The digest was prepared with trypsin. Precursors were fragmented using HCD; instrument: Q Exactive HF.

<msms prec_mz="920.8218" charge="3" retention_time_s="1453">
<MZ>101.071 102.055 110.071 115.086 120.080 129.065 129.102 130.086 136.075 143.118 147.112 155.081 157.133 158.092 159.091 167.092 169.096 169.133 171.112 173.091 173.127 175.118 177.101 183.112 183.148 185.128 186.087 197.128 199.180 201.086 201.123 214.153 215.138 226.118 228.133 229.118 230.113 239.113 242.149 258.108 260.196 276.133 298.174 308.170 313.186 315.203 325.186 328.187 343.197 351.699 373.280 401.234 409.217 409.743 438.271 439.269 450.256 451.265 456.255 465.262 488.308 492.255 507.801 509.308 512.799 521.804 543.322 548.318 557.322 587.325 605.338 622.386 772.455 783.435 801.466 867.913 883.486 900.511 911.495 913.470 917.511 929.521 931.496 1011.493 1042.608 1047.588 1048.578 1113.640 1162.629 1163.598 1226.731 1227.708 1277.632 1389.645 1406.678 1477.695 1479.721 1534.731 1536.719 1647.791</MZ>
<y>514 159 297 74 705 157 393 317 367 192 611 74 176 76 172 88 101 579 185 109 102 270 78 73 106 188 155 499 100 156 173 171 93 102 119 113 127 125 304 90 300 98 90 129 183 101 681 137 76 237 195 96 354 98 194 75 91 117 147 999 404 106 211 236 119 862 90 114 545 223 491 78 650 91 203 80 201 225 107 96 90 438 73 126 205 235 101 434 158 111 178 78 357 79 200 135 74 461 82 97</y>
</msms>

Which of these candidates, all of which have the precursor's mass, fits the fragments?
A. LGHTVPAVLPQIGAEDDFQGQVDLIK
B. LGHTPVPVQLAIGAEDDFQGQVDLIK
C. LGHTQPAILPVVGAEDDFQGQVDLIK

Answer: B

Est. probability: 99%
Peak assignments: 101.071 is immonium Q, 102.055 is immonium E, 110.071 is immonium H, 120.080 is immonium F, 129.065 is internal-GA, 129.102 is y1-H2O, 130.086 is y1-NH3, 143.118 is a2, 147.112 is y1, 157.133 is internal-LA-CO, 158.092 is internal-QG-CO, 169.133 is internal-PV-CO, 171.112 is b2, 173.091 is internal-AE-CO, 185.128 is internal-LA, 186.087 is internal-QG, 197.128 is internal-PV, 201.086 is internal-AE, 201.123 is internal-DL-CO, 214.153 is internal-QL-CO, 228.133 is internal-VQ, 229.118 is internal-DL, 239.113 is internal-HT, 242.149 is internal-QL, 258.108 is internal-GAE, 260.196 is y2, 276.133 is internal-FQ, 298.174 is internal-TPV, 308.170 is b3, 313.186 is internal-QLA, 325.186 is internal-PVQ, 328.187 is internal-VDL, 351.699 is b7++, 373.280 is y3, 401.234 is b8++, 409.217 is b4, 438.271 is internal-PVQL, 456.255 is b9-H2O++, 465.262 is b9++, 488.308 is y4, 509.308 is internal-PVQLA, 512.799 is b10-H2O++, 521.804 is b10++, 548.318 is b11-H2O++, 557.322 is b11++, 587.325 is b6-H2O, 605.338 is b6, 622.386 is internal-PVQLAI, 772.455 is y7, 801.466 is b8, 883.486 is y8-NH3, 900.511 is y8, 911.495 is b9-H2O, 929.521 is b9, 1042.608 is b10, 1047.588 is y9, 1113.640 is b11, 1226.731 is b12, 1277.632 is y11, 1389.645 is y12-NH3, 1406.678 is y12, 1477.695 is y13, 1534.731 is y14